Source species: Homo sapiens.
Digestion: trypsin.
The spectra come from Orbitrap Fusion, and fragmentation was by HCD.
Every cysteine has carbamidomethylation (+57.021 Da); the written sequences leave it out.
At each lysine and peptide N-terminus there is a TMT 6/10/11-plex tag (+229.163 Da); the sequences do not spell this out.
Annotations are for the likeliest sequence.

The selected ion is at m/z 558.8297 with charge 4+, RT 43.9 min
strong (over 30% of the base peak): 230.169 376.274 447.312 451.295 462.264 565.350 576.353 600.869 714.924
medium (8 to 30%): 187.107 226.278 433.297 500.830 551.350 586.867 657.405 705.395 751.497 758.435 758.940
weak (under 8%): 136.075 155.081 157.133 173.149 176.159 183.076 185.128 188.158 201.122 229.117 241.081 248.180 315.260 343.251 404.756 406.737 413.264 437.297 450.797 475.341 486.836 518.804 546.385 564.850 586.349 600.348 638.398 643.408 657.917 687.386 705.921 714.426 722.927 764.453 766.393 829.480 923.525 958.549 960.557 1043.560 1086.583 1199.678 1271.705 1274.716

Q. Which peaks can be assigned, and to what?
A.
- 157.133: AI-CO internal
- 185.128: AI internal
- 201.122: VE-CO internal
- 229.117: VE internal
- 230.169: whole tag
- 315.260: a1
- 343.251: b1
- 376.274: y1
- 447.312: y2
- 451.295: b4^2+
- 500.830: b5^2+
- 565.350: b6^2+
- 576.353: y3
- 600.869: b7^2+
- 657.405: b8^2+
- 687.386: y4-H2O
- 705.395: y4
- 705.921: b9-H2O^2+
- 714.924: b9^2+
- 764.453: b10^2+
- 1086.583: y8-NH3

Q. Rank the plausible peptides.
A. LSNKVEAIDVEEAK
How sure: 99%
Other candidates: none in contention